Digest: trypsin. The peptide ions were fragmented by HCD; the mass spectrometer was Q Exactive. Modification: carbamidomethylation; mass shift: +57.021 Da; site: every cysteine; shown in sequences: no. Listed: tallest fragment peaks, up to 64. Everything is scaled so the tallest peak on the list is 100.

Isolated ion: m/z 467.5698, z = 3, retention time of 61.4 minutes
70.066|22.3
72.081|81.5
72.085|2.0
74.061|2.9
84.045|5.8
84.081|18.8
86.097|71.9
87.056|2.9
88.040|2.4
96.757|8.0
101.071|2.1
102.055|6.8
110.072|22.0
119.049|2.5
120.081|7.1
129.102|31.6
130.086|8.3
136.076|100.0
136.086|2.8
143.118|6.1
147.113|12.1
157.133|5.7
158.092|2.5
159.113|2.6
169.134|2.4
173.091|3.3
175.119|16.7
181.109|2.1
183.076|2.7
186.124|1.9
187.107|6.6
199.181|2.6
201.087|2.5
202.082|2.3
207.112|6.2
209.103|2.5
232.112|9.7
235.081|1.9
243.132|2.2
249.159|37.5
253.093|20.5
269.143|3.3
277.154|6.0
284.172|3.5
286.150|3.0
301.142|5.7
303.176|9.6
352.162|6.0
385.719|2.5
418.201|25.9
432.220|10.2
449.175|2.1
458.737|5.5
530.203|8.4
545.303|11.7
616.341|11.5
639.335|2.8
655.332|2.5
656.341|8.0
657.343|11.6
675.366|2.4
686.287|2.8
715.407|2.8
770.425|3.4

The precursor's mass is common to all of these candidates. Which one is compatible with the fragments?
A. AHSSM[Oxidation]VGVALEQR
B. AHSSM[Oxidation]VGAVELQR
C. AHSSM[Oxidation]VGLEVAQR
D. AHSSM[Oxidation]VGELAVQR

Candidate A.

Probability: 99%
Assignments: 175.119 -> y1 | 303.176 -> y2 | 432.220 -> y3 | 545.303 -> y4 | 616.341 -> y5 | 715.407 -> y6 | 209.103 -> b2 | 530.203 -> b5 | 686.287 -> b7 | 158.092 -> y1-NH3 | 286.150 -> y2-NH3 | 181.109 -> a2 | 72.081 -> imm(V) | 84.045 -> imm(E-H2O) | 86.097 -> imm(L/I) | 101.071 -> imm(Q) | 102.055 -> imm(E) | 110.072 -> imm(H)